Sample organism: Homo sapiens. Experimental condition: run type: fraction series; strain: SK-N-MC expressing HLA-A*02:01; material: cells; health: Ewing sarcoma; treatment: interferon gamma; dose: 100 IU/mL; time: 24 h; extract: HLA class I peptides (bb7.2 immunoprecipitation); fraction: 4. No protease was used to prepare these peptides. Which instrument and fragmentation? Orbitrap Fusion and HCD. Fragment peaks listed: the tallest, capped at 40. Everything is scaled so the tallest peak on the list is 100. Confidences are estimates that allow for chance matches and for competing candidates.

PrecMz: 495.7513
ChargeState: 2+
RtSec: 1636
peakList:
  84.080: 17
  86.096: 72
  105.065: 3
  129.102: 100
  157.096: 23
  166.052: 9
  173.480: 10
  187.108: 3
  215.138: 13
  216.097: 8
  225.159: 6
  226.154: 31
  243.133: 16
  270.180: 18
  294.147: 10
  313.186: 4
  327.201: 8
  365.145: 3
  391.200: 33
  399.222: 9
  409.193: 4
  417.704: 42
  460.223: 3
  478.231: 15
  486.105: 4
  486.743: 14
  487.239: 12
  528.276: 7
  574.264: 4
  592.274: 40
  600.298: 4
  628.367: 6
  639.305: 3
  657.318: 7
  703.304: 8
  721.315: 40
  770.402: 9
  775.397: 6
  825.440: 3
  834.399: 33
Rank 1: GVLENSPKM(ox) (prob. 0.99)
Modified residues: oxidation on M9
Molecular formula: C41H71N11O15S
Theoretical neutral mass: 989.4852 Da
Precursor error: +2.9 ppm
Explained intensity: 92%
Bond coverage: 7 of 8
Protein match: Helicase ARIP4 (RAD54L2, Q9Y4B4)
Protein positions: 715-723
Species: Homo sapiens
Precursor neutral mass: 989.488 Da
Order not shown by the fragments: G1-V2
Fragment ions:
a2: 129.102
immonium L/I: 86.096
y7 2+: 417.704
y5: 592.274
y6: 721.315
y7: 834.399
y3: 391.200
internal PK: 226.154
b2: 157.096
b3: 270.180
immonium K-NH3: 84.080
internal LE: 243.133
y4: 478.231
parent-H2O 2+: 486.743
internal LE-CO: 215.138
parent-NH3 2+: 487.239
y2: 294.147
y1: 166.052
y7-CH4SO: 770.402
b4: 399.222
y6-H2O: 703.304
y3-CH4SO: 327.201
y6-CH4SO: 657.318
y5-CH4SO: 528.276
internal SPK: 313.186
y5-H2O: 574.264
b6: 600.298
y7-NH3 2+: 409.193
b8: 825.440
y4-H2O: 460.223